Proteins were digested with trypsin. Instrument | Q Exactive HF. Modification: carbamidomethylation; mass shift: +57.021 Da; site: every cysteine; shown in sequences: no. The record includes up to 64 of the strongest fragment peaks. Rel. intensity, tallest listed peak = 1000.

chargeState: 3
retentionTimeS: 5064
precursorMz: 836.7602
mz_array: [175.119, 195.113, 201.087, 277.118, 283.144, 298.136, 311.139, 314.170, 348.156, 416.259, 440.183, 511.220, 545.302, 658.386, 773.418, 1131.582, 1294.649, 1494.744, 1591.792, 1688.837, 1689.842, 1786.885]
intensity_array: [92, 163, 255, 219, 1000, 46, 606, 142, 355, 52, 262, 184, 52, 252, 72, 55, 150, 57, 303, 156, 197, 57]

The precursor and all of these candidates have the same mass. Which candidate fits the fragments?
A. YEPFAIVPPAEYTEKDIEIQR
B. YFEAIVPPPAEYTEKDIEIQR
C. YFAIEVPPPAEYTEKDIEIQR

(B)
Per candidate, the matched b and y ions number 10 for A, 13 for B and 11 for C.

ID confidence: confident
Peak assignments:
| m/z | ion |
|---|---|
| 175.12 | y1 |
| 195.11 | internal PP |
| 201.09 | internal EA |
| 277.12 | internal FE |
| 283.14 | a2 |
| 298.14 | internal PAE |
| 311.14 | b2 |
| 314.17 | internal EAI |
| 348.16 | internal FEA |
| 416.26 | y3 |
| 440.18 | b3 |
| 511.22 | b4 |
| 545.30 | y4 |
| 658.39 | y5 |
| 773.42 | y6 |
| 1131.58 | y9 |
| 1294.65 | y10 |
| 1494.74 | y12 |
| 1591.79 | y13 |
| 1688.84 | y14 |
| 1689.84 | y14 13C |